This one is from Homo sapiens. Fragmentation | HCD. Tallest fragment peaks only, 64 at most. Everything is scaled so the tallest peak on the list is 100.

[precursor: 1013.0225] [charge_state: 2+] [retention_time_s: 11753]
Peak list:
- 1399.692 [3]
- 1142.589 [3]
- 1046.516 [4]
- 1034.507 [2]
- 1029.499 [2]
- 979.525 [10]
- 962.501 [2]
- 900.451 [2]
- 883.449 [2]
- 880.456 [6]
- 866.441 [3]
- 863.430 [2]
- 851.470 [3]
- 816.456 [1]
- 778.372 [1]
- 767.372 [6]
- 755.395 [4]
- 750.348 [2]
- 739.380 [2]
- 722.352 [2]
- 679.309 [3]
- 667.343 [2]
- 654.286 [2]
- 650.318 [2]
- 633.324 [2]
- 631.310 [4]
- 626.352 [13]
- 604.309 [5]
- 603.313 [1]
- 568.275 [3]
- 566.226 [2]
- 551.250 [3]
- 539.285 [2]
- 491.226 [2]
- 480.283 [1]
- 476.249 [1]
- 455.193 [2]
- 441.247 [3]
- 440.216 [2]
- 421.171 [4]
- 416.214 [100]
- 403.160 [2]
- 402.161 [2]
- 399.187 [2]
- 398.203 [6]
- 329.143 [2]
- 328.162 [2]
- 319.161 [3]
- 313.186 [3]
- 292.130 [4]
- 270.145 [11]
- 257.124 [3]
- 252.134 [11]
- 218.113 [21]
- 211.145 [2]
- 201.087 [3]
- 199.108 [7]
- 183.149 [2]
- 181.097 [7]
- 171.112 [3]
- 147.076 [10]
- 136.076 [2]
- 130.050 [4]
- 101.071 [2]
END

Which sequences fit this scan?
{"LAQQYYLVYQEPIPTAQ": "near certain"}

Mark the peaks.
  101.071 imm(Q)
  130.050 y1-NH3
  136.076 imm(Y)
  147.076 y1
  171.112 internal-PT-CO
  181.097 internal-PT-H2O
  183.149 internal-PI-CO
  199.108 internal-PT
  201.087 y2-NH3
  211.145 internal-PI
  218.113 y2
  252.134 internal-PTA-H2O
  257.124 internal-QQ
  270.145 internal-PTA
  292.130 internal-QY
  313.186 b3
  319.161 y3
  328.162 internal-AQQ
  398.203 y4-H2O
  399.187 y4-NH3
  403.160 internal-YQE-H2O
  416.214 y4
  421.171 internal-YQE
  440.216 internal-YYL
  441.247 b4
  455.193 internal-QYY
  480.283 internal-PIPTA
  491.226 internal-AQQY
  539.285 internal-YYLV
  568.275 internal-QYYL
  604.309 b5
  626.352 y6
  739.380 a6
  750.348 b6-NH3
  755.395 y7
  767.372 b6
  863.430 b7-NH3
  880.456 b7
  883.449 y8
  962.501 b8-NH3
  979.525 b8
  1046.516 y9
  1142.589 b9
  1399.692 b11

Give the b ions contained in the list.
b3, b4, b5, b6, b7, b8, b9 and b11.

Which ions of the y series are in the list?
y1, y2, y3, y4, y6, y7, y8 and y9.

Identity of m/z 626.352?
The peak at m/z 626.352 is the ion y6, which here means the last 6 residues (PIPTAQ), charge 1+.

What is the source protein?
Proteasome subunit alpha type-2 (PSMA2, P25787), residues 93 to 109.